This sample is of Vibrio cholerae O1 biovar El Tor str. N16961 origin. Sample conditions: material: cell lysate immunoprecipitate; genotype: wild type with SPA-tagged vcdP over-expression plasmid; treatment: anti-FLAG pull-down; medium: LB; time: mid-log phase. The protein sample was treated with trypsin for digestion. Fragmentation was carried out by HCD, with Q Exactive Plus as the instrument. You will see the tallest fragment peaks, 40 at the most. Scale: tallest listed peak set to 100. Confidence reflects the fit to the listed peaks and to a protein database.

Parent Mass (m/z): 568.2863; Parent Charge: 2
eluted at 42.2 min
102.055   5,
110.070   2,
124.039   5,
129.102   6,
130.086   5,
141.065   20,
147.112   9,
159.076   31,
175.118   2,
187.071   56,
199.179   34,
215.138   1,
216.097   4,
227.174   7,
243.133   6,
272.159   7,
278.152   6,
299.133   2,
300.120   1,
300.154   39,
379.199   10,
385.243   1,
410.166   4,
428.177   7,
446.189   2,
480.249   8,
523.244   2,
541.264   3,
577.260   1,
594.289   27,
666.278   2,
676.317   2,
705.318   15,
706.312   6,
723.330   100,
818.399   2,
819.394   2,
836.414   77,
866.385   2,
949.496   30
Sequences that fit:
#1 GELIENTTMK (confidence 0.99)
Modifications: none
Elemental formula: C47H82N12O18S
Mass error: -0.9 ppm
Intensity explained: 89%
Source protein: ABC transporter, ATP-binding protein (VC_0589, Q9KUD3)
Taxon: Vibrio cholerae
Precursor neutral mass: 1134.558 Da
What each peak is: 102.055 -> imm. E; 129.102 -> y1-18; 130.086 -> y1-17; 147.112 -> y1; 159.076 -> a2; 187.071 -> b2; 199.179 -> int LI-28; 215.138 -> int EL-28; 216.097 -> int NT; 227.174 -> int LI; 243.133 -> int EL; 272.159 -> a3; 278.152 -> y2; 300.154 -> b3; 379.199 -> y3; 446.189 -> int ENTT; 480.249 -> y4; 577.260 -> y5-17; 594.289 -> y5; 705.318 -> y6-18; 723.330 -> y6; 818.399 -> y7-18; 819.394 -> y7-17; 836.414 -> y7; 949.496 -> y8